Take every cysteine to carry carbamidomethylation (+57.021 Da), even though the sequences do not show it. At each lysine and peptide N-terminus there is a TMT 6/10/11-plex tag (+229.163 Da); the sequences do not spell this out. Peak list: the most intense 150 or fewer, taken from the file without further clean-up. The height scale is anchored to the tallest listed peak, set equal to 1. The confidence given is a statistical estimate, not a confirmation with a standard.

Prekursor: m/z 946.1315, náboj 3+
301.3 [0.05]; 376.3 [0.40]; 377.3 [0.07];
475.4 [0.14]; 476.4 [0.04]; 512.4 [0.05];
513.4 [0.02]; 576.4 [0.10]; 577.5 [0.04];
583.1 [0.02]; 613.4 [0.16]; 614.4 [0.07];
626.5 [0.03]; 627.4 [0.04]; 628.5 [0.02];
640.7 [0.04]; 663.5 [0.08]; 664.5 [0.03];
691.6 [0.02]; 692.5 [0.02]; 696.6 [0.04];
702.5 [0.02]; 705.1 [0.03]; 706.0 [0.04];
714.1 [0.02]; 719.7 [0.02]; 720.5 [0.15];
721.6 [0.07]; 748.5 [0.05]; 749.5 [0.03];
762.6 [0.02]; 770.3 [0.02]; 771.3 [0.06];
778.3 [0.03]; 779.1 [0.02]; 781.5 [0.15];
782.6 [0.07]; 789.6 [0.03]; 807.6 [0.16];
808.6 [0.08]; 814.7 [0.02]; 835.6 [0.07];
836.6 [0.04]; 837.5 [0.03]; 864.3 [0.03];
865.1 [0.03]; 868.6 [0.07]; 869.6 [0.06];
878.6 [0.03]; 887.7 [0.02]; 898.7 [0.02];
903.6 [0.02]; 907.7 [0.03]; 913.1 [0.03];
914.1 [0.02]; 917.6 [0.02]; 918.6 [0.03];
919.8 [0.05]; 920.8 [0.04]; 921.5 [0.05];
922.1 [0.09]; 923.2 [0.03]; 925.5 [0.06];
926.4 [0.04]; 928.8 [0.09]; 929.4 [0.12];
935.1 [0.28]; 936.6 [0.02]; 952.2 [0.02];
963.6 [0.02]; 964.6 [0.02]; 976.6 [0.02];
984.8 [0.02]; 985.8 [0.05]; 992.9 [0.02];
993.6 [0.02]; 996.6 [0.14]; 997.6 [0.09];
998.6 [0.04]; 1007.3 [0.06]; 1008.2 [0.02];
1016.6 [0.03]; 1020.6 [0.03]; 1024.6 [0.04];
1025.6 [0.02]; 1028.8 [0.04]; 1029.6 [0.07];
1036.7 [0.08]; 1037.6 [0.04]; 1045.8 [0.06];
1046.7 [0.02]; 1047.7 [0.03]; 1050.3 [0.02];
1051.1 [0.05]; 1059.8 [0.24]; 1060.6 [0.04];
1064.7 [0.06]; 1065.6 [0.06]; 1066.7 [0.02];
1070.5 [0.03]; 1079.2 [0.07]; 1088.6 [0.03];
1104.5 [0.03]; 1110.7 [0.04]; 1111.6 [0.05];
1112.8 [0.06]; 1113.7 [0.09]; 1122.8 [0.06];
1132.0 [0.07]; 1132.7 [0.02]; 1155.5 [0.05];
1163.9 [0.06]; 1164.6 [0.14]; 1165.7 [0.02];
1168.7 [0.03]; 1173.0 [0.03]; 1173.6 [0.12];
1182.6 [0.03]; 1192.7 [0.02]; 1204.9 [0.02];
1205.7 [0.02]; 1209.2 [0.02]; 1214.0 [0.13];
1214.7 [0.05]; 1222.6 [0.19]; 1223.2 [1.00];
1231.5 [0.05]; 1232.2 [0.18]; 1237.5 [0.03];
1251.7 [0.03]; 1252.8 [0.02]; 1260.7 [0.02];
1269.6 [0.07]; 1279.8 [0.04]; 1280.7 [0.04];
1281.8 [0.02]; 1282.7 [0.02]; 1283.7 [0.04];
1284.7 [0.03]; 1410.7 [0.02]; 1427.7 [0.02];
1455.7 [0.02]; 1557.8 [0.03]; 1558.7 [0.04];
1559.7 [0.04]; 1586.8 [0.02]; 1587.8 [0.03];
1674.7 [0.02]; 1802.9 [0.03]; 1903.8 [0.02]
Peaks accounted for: y1 = 376.3 | b4 = 613.4 | y6 = 807.6 | b6 = 781.5 | y5 = 720.5 | y2 = 475.4 | y9 = 1164.6 | b9 = 996.6 | y3 = 576.4 | b9+i = 997.6 | y6+i = 808.6 | y8 = 1036.7 | y4 = 663.5 | y1+i = 377.3 | b6+i = 782.6 | y5+i = 721.6 | y14^2 = 835.6 | b7 = 868.6 | b4+i = 614.4 | b8 = 925.5 | y21^2 = 1112.8 | b1 = 301.3 | b3 = 512.4 | y10 = 1279.8 | b10 = 1110.7 | y2+i = 476.4 | y8+i = 1037.6 | y3+i = 577.5 | y10+i = 1280.7 | b8+i = 926.4 | y4+i = 664.5 | y6-18 = 789.6 | y7-17 = 918.6 | b15 = 1557.8 | y7-18 = 917.6 | b12 = 1282.7 | b3+i = 513.4 | y9+i = 1165.7
Putative peptide: APNTPASGANGDGSMS(fo)QTQSGSTVK
Probability: 55%
Other candidates: APNTPASGANGDGS(fo)MSQTQSGSTVK (prob. 25%); something else (prob. 20%)
The fragments leave the site open.

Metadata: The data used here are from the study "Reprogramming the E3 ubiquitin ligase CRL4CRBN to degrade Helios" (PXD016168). The sample was obtained from Homo sapiens. The sample: run type: fraction series; strain: Jurkat; material: cells; health: T-cell acute lymphoblastic leukemia cell line; time: 4 hours; tmt channels: vehicle (DMSO) x3, ALV1 1 µM, ALV2 1 µM; fraction: 23. Proteins were cut into peptides with trypsin. Tandem mass spectra were obtained on Orbitrap Fusion Lumos by means of CID fragmentation. The fragment scans are low resolution (about ±0.5 m/z).